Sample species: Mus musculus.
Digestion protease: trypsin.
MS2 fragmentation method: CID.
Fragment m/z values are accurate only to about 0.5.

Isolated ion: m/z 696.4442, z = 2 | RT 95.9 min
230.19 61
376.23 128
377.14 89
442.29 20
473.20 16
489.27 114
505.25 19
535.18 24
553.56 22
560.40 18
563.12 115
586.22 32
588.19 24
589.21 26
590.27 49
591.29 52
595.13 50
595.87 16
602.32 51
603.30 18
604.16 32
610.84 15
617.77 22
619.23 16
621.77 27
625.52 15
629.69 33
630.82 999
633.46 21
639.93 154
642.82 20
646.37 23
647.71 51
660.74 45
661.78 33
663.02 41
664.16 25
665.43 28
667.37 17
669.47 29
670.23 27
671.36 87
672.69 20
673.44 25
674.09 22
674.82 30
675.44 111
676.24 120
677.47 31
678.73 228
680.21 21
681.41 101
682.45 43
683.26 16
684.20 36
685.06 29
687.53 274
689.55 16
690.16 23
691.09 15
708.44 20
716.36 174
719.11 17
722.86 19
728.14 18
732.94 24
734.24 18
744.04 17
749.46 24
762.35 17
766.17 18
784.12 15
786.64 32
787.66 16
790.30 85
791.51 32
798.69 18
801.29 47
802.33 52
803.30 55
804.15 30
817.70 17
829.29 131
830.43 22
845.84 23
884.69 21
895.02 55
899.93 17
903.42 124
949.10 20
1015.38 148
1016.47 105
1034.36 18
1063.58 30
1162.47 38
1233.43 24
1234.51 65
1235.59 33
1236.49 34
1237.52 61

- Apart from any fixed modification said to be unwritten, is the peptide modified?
  Yes, the peptide is modified: a TMT 6/10/11-plex tag on the N-terminus and a TMT 6/10/11-plex tag on K7.

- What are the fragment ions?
  376.23  y1
377.14  b1
489.27  y2
535.18  a2
563.12  b2
602.32  y3
603.30  y3 iso1
676.24  b3
687.53  p-H2O++
716.36  y4
790.30  b4
829.29  y5
830.43  y5 iso1
903.42  b5
1015.38  y6

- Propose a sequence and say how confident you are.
  * (+229.16)-FWINIIK(+229.16) [99%]